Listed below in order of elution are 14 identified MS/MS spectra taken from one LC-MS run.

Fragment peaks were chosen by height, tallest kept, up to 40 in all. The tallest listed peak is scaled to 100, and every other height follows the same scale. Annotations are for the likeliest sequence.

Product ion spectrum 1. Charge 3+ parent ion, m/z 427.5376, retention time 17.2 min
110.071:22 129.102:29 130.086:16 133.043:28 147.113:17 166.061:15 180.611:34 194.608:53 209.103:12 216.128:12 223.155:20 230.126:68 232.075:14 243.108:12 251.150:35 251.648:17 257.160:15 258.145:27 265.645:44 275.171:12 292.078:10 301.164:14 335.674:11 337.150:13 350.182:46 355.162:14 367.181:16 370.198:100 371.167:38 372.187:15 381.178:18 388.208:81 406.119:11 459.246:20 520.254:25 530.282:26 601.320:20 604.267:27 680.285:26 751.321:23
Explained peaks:
mz,ion
110.07,imm H
129.10,y1-H2O
130.09,y1-NH3
133.04,imm C(cam)
147.11,y1
194.61,b3 2+
209.10,int(HA)
223.16,a2
230.13,b4 2+
232.08,int(AC[+57.0215])
243.11,int(NQ)
251.15,b2
257.16,y2-H2O
258.15,y2-NH3
265.65,b5 2+
275.17,y2
292.08,int(C[+57.0215]M)
301.16,b6 2+
370.20,b3-H2O
372.19,y3-NH3
381.18,b7 2+
388.21,b3
406.12,int(C[+57.0215]MN)
459.25,b4
520.25,y4
530.28,b5
601.32,b6
680.29,y5
751.32,y6
Best hit: HIHAAAC[+57.0215]MNQK
Conf.: almost certain, 99%
Explained intensity: 77% | Bond coverage: 8 of 10 | Residues the ladder does not order: H1-I2, M8-N9

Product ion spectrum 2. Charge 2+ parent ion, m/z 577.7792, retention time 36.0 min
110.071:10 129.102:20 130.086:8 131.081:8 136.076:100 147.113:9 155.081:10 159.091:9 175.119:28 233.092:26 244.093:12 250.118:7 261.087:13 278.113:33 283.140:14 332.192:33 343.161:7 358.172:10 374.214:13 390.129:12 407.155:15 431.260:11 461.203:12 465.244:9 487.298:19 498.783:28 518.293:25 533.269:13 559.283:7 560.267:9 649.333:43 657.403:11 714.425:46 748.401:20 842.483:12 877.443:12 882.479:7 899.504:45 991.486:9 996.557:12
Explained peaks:
mz,ion
129.10,y1-H2O
130.09,y1-NH3
136.08,imm Y
147.11,y1
244.09,int(NE)
250.12,a2
261.09,b2-NH3
278.11,b2
332.19,y3
343.16,int(NEV)
390.13,b3-NH3
407.16,b3
431.26,y4
518.29,y5
649.33,y6
748.40,y7
877.44,y8
991.49,y9
Best hit: YNEVMSVGQK
Conf.: almost certain, 99%
Explained intensity: 52% | Bond coverage: 8 of 9 | Protein: Pyruvate dehydrogenase phosphatase regulatory subunit, mitochondrial (PDPR, Q8NCN5) | Location: 690-699 | Residues the ladder does not order: G8-Q9

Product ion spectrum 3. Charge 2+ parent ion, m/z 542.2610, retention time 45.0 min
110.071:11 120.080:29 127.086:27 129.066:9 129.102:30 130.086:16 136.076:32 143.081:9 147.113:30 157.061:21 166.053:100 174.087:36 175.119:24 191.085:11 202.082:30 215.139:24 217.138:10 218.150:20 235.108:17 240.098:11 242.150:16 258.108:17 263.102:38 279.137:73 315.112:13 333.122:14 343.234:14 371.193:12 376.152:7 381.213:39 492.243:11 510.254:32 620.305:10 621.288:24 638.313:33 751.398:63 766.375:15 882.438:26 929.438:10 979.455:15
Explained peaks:
mz,ion
129.10,y1-H2O
130.09,y1-NH3
136.08,imm Y
147.11,y1
174.09,a2
202.08,b2
218.15,y2
235.11,int(YA)
240.10,int(QE-H2O)
242.15,int(LQ)
258.11,int(QE)
315.11,b3-H2O
333.12,b3
371.19,int(LQE)
381.21,y3
492.24,y4-H2O
510.25,y4
620.31,y5-H2O
621.29,y5-NH3
638.31,y5
751.40,y6
882.44,y7
Best hit: NSMLQEYAK
Conf.: almost certain, 99%
Explained intensity: 54% | Bond coverage: 7 of 8 | Protein: Exportin-2 (CSE1L, P55060) | Location: 410-418 | Residues the ladder does not order: N1-S2

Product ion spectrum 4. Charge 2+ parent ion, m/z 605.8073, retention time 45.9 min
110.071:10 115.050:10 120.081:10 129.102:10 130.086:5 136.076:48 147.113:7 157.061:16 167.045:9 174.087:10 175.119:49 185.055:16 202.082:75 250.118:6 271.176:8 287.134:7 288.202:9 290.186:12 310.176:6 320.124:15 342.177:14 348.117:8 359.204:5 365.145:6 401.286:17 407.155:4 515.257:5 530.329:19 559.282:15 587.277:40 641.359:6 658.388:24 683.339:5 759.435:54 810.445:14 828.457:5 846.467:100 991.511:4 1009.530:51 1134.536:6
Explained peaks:
mz,ion
136.08,imm Y
174.09,a2
175.12,y1
185.06,b2-NH3
202.08,b2
271.18,y2-NH3
288.20,y2
348.12,b3-NH3
365.15,b3
401.29,y3
530.33,y4
641.36,y5-NH3
658.39,y5
759.44,y6
828.46,y7-H2O
846.47,y7
991.51,y8-H2O
1009.53,y8
Best hit: SNYSTQELLR
Conf.: almost certain, 99%
Explained intensity: 69% | Bond coverage: 8 of 9 | Protein: Dynamin-1-like protein (DNM1L, O00429) | Location: 447-456 | Residues the ladder does not order: S1-N2

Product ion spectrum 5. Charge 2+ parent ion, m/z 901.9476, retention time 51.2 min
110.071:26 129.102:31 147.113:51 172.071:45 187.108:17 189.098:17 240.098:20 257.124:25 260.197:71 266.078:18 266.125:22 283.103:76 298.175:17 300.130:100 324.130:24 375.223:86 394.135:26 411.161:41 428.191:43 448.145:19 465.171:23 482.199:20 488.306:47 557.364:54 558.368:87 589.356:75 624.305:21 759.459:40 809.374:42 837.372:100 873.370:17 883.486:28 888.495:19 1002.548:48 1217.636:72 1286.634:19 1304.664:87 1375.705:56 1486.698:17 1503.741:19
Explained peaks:
mz,ion
129.10,y1-H2O
147.11,y1
172.07,b2
257.12,int(QQ)
260.20,y2
283.10,b3-NH3
300.13,b3
375.22,y3
411.16,b4-NH3
428.19,b4
482.20,b5-NH3
488.31,y4
589.36,y5
759.46,y7
888.50,y8
1002.55,y9
1217.64,y11
1304.66,y12
1375.71,y13
Best hit: NGQQASSQNEGLTIDLK
Conf.: almost certain, 99%
Explained intensity: 62% | Bond coverage: 13 of 16 | Protein: Non-POU domain-containing octamer-binding protein (NONO, Q15233) | Location: 44-60 | Residues the ladder does not order: N1-G2, S7-Q8, G11-L12

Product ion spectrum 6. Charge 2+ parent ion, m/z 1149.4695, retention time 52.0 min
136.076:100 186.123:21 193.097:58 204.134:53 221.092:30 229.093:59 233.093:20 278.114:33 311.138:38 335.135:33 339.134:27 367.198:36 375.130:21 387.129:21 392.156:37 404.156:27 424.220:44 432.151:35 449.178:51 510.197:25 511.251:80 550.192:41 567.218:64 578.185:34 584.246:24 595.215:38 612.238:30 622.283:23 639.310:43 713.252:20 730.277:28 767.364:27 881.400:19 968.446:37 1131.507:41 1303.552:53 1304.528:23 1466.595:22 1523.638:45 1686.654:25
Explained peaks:
mz,ion
136.08,imm Y
186.12,y2-H2O
193.10,a2
204.13,y2
221.09,b2
229.09,int(NN)
278.11,int(YN)
335.14,b3
367.20,y3
392.16,int(YNN)
424.22,y4
432.15,b4-NH3
449.18,b4
511.25,y5
584.25,a5
595.22,b5-NH3
612.24,b5
622.28,y6-NH3
639.31,y6
767.36,y7
968.45,y9
1131.51,y10
1303.55,y12
1523.64,y14
Best hit: GYNNYYGYGDYSNQQSGYGK
Conf.: almost certain, 99%
Explained intensity: 69% | Bond coverage: 14 of 19 | Protein: Heterogeneous nuclear ribonucleoprotein D0 (HNRNPD, Q14103) | Location: 322-341 | Residues the ladder does not order: G1-Y2, G7-Y8, G9-D10, S12-N13, G19-K20

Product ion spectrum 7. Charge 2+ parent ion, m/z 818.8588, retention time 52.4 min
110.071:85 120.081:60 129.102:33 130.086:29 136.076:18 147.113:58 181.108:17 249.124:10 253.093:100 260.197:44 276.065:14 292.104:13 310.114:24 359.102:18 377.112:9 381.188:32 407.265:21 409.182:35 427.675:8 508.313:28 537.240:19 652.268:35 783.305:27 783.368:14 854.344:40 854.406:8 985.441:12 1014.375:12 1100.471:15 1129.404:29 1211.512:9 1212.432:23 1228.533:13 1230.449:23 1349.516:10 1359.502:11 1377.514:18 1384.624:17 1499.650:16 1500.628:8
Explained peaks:
mz,ion
110.07,imm H
120.08,imm F
129.10,y1-H2O
130.09,y1-NH3
147.11,y1
249.12,int(TF)
253.09,b2
260.20,y2
276.07,int(C[+57.0215]D)
292.10,b3-H2O
310.11,b3
359.10,int(C[+57.0215]DT-H2O)
377.11,int(C[+57.0215]DT)
381.19,a4
407.27,y3
409.18,b4
427.68,b8 2+
508.31,y4
537.24,b5
652.27,b6
783.31,b7
783.37,y6
854.34,b8
854.41,y7
985.44,y8
1014.38,b9
1100.47,y9
1129.40,b10
1211.51,y10-NH3
1212.43,b11-H2O
1228.53,y10
1230.45,b11
1349.52,a12
1359.50,b12-H2O
1377.51,b12
1384.62,y12
1499.65,y13
Best hit: HDGVQDMAC[+57.0215]DTFIK
Conf.: almost certain, 99%
Explained intensity: 96% | Bond coverage: 13 of 13 | Protein: Exportin-1 (XPO1, O14980) | Location: 577-590 | Residues the ladder does not order: none

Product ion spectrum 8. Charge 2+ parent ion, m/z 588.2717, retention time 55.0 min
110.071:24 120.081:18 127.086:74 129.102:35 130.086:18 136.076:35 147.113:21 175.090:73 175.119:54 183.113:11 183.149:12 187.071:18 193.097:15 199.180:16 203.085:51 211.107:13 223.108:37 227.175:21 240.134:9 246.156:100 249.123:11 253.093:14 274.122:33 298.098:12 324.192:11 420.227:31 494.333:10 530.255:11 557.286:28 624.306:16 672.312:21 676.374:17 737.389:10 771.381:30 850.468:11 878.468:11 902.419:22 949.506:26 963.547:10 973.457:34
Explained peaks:
mz,ion
110.07,imm H
129.10,y1-H2O
130.09,y1-NH3
147.11,y1
175.09,a2
203.09,b2
274.12,b3
420.23,y3
557.29,y4
672.31,y5
771.38,y6
902.42,y7
973.46,y8
Best hit: AMAMVDHC[+57.0215]LK
Conf.: almost certain, 99%
Explained intensity: 41% | Bond coverage: 7 of 9 | Protein: Matrin-3 (MATR3, P43243) | Location: 545-554 | Residues the ladder does not order: A1-M2, C8-L9

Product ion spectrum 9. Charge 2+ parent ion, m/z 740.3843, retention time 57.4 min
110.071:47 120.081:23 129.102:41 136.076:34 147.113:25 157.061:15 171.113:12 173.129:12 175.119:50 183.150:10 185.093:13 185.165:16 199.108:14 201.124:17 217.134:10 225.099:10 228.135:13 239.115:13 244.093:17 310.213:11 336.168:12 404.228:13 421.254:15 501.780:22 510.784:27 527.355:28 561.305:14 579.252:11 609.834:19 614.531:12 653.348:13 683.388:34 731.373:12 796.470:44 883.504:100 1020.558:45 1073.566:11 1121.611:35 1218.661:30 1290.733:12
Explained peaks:
mz,ion
110.07,imm H
120.08,imm F
136.08,imm Y
157.06,b2-H2O
171.11,int(PT-CO)
173.13,int(SL-CO)
175.12,y1
185.09,int(SP)
199.11,int(PT)
201.12,int(SL)
225.10,int(HS)
239.12,int(TH)
244.09,b3-H2O
336.17,int(PTH)
404.23,y3-NH3
421.25,y3
501.78,y8-H2O 2+
510.78,y8 2+
561.31,y9 2+
579.25,b6-H2O
609.83,y10 2+
653.35,y11 2+
683.39,y5
731.37,p-H2O 2+
796.47,y6
883.50,y7
1020.56,y8
1121.61,y9
1218.66,y10
Best hit: SSSPTHSLYVFVR
Conf.: almost certain, 99%
Explained intensity: 79% | Bond coverage: 9 of 12 | Protein: Dedicator of cytokinesis protein 2 (DOCK2, Q92608) | Location: 216-228 | Residues the ladder does not order: Y9-V10, F11-V12

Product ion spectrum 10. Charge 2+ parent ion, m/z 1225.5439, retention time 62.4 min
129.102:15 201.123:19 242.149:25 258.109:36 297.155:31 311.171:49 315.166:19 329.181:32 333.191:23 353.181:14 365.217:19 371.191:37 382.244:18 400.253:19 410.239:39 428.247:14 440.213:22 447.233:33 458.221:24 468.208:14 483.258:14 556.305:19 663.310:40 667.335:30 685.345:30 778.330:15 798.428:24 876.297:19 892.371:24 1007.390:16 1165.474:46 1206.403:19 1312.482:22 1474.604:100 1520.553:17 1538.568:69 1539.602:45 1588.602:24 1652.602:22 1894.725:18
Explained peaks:
mz,ion
129.10,y1-H2O
297.16,b4-H2O
311.17,int(SLQ-H2O)
315.17,b4
329.18,int(SLQ)
333.19,y2
353.18,int(LQE-H2O)
371.19,int(LQE)
400.25,a5
410.24,b5-H2O
428.25,b5
447.23,y3
458.22,int(SLQE)
556.31,b6
663.31,y5
667.34,b7-H2O
685.35,b7
778.33,y6
798.43,b8
892.37,y7
1007.39,y8
1165.47,y10
1312.48,y11
1474.60,y13-CH4SO
Best hit: AGVSLQELNPEM[+15.9949]GTDNDSENWK
Conf.: almost certain, 99%
Explained intensity: 64% | Bond coverage: 13 of 21 | Protein: L-lactate dehydrogenase B chain (LDHB, P07195) | Location: 208-229 | Residues the ladder does not order: A1-S4, N9-E11, G13-T14, S18-E19, W21-K22

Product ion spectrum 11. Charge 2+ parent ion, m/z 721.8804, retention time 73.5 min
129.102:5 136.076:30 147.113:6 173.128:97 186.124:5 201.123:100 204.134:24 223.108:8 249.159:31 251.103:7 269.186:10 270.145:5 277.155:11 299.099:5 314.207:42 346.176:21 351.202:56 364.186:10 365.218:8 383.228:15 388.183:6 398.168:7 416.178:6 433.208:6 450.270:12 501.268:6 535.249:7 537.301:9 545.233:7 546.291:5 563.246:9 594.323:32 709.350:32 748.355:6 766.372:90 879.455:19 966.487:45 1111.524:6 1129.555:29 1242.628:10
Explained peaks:
mz,ion
129.10,y1-H2O
136.08,imm Y
147.11,y1
173.13,a2
186.12,y2-H2O
201.12,b2
204.13,y2
223.11,int(YS-CO)
249.16,int(LY-CO)
251.10,int(YS)
277.16,int(LY)
314.21,b3
346.18,y7-H2O 2+
351.20,y3
364.19,int(LYS)
450.27,y4
537.30,y5
546.29,b5-H2O
594.32,y6
709.35,y7
748.36,y8-H2O
766.37,y8
879.46,y9
966.49,y10
1129.56,y11
1242.63,y12
Best hit: SLLYSIGN[+0.9840]GSVFGK
Conf.: almost certain, 99%
Explained intensity: 88% | Bond coverage: 12 of 13 | Protein: Malate dehydrogenase, cytoplasmic (MDH1, P40925) | Location: 19-32 | Residues the ladder does not order: S1-L2

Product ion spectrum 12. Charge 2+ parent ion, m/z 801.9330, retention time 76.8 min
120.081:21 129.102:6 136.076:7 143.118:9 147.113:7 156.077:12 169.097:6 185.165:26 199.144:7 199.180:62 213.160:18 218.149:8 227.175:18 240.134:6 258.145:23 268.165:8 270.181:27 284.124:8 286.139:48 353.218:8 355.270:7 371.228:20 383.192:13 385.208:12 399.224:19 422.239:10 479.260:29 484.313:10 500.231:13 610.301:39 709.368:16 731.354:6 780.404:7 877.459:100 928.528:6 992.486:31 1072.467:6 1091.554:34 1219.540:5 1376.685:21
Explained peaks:
mz,ion
120.08,imm F
129.10,y1-H2O
147.11,y1
169.10,int(PA)
185.17,int(IV-CO)
199.18,a2
213.16,int(IV)
218.15,y2
227.18,b2
268.17,int(PAV)
270.18,int(GIV)
284.12,int(DPA)
286.14,int(LN[+0.9840]G)
371.23,a4
383.19,int(VDPA)
385.21,int(N[+0.9840]GIV)
399.22,b4
422.24,y4
479.26,y5
610.30,y6
709.37,y7
780.40,y8
877.46,y9
992.49,y10
1091.55,y11
1376.69,y14
Best hit: LLN[+0.9840]GIVDPAVMGGFAK
Conf.: almost certain, 99%
Explained intensity: 83% | Bond coverage: 12 of 15 | Protein: Dedicator of cytokinesis protein 2 (DOCK2, Q92608) | Location: 1530-1545 | Residues the ladder does not order: N3-G4, G13-F14

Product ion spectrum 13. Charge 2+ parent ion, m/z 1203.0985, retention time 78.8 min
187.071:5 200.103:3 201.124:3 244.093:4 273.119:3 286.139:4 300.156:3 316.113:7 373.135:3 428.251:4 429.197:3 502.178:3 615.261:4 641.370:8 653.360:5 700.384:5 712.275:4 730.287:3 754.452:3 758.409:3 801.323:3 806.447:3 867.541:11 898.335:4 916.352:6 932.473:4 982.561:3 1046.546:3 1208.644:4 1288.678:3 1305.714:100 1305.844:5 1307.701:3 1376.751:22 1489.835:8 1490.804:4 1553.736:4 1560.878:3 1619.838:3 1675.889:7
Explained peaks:
mz,ion
187.07,int(GE)
200.10,int(QA)
201.12,a2
244.09,int(GEG)
286.14,b3
300.16,int(LGE)
316.11,int(EGE)
373.14,int(GEGE)
428.25,y4
429.20,int(EGEL)
641.37,y6
653.36,y12 2+
712.28,b7-H2O
730.29,b7
754.45,y7
867.54,y8
898.34,b9-H2O
916.35,b9
982.56,y9
1288.68,y12-NH3
1305.71,y12
1376.75,y13
1489.84,y14
1675.89,y16
Best hit: DLGEGEEGELAPPEDLLGRPQAL
Conf.: almost certain, 99%
Explained intensity: 80% | Bond coverage: 10 of 22 | Protein: Reticulophagy regulator 2 (RETREG2, Q8NC44) | Location: 356-378 | Residues the ladder does not order: D1-G3, E4-E7, G8-E9, P12-E14, G18-R19, P20-L23

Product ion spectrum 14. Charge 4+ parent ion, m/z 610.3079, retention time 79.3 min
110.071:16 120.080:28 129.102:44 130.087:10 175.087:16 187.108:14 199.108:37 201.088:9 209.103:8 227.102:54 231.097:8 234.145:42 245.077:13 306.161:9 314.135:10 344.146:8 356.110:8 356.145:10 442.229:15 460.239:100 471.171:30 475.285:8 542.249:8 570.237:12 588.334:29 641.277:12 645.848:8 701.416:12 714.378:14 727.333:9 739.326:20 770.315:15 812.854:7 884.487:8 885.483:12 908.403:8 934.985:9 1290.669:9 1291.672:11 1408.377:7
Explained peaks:
mz,ion
110.07,imm H
120.08,imm F
129.10,y1-H2O
130.09,y1-NH3
199.11,a2
201.09,int(AE)
209.10,int(HA)
227.10,b2
234.15,y2
245.08,int(ED)
314.14,int(PES)
344.15,int(EDV)
356.15,b3
442.23,y4-H2O
460.24,y4
471.17,b4
570.24,b5
588.33,y5
641.28,b6
645.85,y11 2+
701.42,y6
714.38,y12 2+
739.33,b13 2+
770.32,b7
812.85,b14 2+
934.99,y16 2+
Best hit: PEEDVAEIQHAEEFLIKPESK
Conf.: almost certain, 99%
Explained intensity: 81% | Bond coverage: 14 of 20 | Protein: H/ACA ribonucleoprotein complex subunit DKC1 (DKC1, O60832) | Location: 23-43 | Residues the ladder does not order: P1-E2, I8-Q9, A11-E13, P18-E19, S20-K21

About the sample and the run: Organism: Homo sapiens. Experimental condition: clinical group: histologically normal; time: adult; material: B cells; extract: basic reversed-phase peptide fractionation; method: basic reversed-phase fractionation, LTQ Orbitrap Elite; fraction: 01. Ions fragmented via HCD.